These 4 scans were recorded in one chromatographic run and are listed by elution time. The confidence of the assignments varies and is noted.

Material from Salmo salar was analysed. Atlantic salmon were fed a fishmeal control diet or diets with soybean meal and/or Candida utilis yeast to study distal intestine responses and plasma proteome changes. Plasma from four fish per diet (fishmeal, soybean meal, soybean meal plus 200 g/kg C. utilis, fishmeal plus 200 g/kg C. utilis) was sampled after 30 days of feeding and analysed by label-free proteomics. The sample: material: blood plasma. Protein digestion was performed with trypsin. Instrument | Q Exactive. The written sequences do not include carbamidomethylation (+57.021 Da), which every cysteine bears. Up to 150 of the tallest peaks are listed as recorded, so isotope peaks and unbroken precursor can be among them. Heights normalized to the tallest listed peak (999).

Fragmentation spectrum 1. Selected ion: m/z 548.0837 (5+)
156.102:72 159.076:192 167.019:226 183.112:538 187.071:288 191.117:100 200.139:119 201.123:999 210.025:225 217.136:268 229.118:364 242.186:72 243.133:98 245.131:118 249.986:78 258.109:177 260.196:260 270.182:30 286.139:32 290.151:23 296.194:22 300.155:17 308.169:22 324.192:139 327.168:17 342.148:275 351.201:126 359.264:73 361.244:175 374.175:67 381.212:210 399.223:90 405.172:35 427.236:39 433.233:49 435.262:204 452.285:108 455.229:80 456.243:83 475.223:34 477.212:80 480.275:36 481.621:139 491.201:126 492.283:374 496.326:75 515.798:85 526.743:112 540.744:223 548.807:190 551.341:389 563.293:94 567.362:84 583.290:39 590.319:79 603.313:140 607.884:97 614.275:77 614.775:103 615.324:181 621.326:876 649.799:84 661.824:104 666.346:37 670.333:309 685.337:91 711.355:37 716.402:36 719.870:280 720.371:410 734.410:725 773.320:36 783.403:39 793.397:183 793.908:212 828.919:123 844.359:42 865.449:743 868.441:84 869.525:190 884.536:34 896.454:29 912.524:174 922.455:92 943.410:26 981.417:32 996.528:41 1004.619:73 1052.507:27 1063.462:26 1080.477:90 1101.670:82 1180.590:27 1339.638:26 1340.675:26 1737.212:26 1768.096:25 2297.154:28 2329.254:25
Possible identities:
1) EVLGVEGPIDAAFVCQD[Dehydrated]HHIAHVIK: likely
Annotated peaks: 201.123 = a2, 229.118 = b2, 242.186 = y2-H2O, 258.109 = int DAA, 260.196 = y2, 270.182 = int VLG, 286.139 = int GVE, 290.151 = int AAF, 300.155 = int IDA, 308.169 = int AHV, 324.192 = b3-H2O, 351.201 = y9+++, 359.264 = y3, 381.212 = b4-H2O, 399.223 = b4, 405.172 = int DAAF, 480.275 = b5-H2O, 496.326 = y4, 567.362 = y5, 590.319 = y10++, 661.824 = y11-NH3++, 666.346 = b7-H2O, 670.333 = y11++, 711.355 = y12-NH3++, 719.870 = y12++, 720.371 = y12++ M+1, 793.397 = y13++, 828.919 = y14++

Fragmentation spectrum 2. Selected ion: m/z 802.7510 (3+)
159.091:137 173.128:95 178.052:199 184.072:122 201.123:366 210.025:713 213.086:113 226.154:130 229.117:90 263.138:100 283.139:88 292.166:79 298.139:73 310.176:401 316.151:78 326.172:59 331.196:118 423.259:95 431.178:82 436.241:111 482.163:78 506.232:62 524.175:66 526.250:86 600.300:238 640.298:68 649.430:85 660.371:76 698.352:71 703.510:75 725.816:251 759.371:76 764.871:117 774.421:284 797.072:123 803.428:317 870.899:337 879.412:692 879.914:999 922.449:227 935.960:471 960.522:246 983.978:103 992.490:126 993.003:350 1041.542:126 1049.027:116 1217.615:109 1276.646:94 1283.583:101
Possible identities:
1) RGQSLFSLATQSHDNDLLLYK: very likely
Mods: none
Bond coverage: 9 of 20
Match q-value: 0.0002
Order not shown by the fragments: R1-L8, T10-Q11, H13-D14, N15-D16, Y20-K21
Annotated peaks: 173.128 = int SL-CO, 201.123 = int SL, 229.117 = int DL, 263.138 = b5-NH3++, 292.166 = y2-H2O, 310.176 = y2, 423.259 = y3, 436.241 = b8-H2O++, 482.163 = int HDND, 600.300 = y10-H2O++, 649.430 = y5, 698.352 = b13-H2O++, 759.371 = y13++, 764.871 = b14++, 797.072 = prec-NH3+++, 870.899 = b16-NH3++, 879.412 = b16++, 879.914 = b16++ M+1, 935.960 = b17++, 960.522 = b9, 983.978 = b18-NH3++, 992.490 = b18++, 1049.027 = b19++, 1217.615 = y10, 1276.646 = b12

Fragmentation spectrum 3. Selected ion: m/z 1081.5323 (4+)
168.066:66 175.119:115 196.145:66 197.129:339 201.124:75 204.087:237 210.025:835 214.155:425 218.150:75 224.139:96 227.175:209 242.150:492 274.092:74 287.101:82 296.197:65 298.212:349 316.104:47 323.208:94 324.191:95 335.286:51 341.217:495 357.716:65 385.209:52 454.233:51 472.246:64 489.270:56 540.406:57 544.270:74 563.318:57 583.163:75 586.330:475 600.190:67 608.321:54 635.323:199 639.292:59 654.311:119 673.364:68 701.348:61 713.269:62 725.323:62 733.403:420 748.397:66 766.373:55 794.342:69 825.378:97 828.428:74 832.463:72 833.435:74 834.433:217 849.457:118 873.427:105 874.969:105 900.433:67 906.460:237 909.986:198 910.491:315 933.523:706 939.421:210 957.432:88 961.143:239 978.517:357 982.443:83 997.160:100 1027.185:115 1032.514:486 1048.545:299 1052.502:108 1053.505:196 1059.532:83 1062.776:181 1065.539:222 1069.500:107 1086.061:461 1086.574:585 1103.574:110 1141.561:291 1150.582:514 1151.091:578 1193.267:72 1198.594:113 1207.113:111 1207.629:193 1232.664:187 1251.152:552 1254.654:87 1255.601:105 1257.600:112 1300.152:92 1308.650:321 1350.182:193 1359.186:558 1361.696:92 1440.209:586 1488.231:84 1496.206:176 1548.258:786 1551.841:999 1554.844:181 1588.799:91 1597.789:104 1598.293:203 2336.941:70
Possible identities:
1) QLVSNENGDLVSRYTDDLETQHVFAKEAIDTVFPSNIR isolated at M+2: toss-up
2) QLVSNENGDLVSRYTDDLETQ[Deamidated]HVFAKEAIDTVFPSNIR isolated at M+1: toss-up
Either deamidation, or the instrument picked a heavier isotope.
From protein: Fibrinogen beta chain (LOC106590856, A0A1S3QC25)
Annotated peaks (best match): 175.119 = y1, 214.155 = a2, 224.139 = b2-H2O, 242.150 = b2, 287.101 = int NGD, 323.208 = b3-H2O, 324.191 = b3-NH3, 341.217 = b3, 385.209 = int GDLV, 472.246 = y4-NH3, 489.270 = y4, 586.330 = y5, 608.321 = y11-NH3++, 654.311 = b6-NH3, 733.403 = y6, 825.378 = b8-NH3, 832.463 = y7, 933.523 = y8, 939.421 = b9-H2O, 957.432 = b9, 1048.545 = y9, 1052.502 = b10-H2O, 1053.505 = b10-NH3, 1232.664 = y11, 1361.696 = y12

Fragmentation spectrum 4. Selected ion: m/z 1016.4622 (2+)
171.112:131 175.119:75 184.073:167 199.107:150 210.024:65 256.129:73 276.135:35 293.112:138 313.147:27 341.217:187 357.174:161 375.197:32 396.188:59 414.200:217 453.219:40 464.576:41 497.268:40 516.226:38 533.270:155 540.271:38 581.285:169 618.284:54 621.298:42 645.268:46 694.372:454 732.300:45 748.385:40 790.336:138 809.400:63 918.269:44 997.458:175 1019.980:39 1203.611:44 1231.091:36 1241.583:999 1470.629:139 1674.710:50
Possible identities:
1) GLWGFYSFPECFNNHR isolated at M+1: likely
Annotated peaks: 171.112 = b2, 175.119 = y1, 540.271 = y4, 645.268 = y10-H2O++, 1470.629 = y11, 1674.710 = y13